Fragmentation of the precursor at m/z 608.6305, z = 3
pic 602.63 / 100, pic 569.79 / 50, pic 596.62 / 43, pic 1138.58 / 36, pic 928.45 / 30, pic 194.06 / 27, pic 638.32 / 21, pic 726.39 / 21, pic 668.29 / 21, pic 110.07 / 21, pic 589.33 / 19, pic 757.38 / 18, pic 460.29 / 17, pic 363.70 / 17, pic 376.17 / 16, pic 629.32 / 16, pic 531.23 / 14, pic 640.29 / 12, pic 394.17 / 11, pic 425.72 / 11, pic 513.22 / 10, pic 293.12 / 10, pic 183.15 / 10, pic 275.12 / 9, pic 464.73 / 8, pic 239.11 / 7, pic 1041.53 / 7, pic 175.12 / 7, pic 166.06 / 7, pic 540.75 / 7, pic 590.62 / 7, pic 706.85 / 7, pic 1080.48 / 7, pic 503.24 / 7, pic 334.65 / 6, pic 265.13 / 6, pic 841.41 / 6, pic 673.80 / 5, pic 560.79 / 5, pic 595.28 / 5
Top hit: (+42.01)-HMTHHPISDHEATLR
Est. probability: 90%
Runners-up: none close
Modifications: acetylation on the N-terminus
Calculated monoisotopic mass: 1822.8533 Da
Order not fixed by the main ion series: H1-M2, A12-L14
Assignments:
m/z 110.07: immonium H
m/z 175.12: y1
m/z 239.11: TH internal
m/z 363.70: y6++
m/z 460.29: y4
m/z 464.73: y8++
m/z 560.79: y10-H2O++
m/z 569.79: y10++
m/z 589.33: y5
m/z 629.32: y11-H2O++
m/z 638.32: y11++
m/z 706.85: y12++
m/z 726.39: y6
m/z 757.38: y13++
m/z 841.41: y7
m/z 928.45: y8
m/z 1041.53: y9
m/z 1138.58: y10

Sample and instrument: Species of origin: Homo sapiens. Ion dissociation was performed by HCD.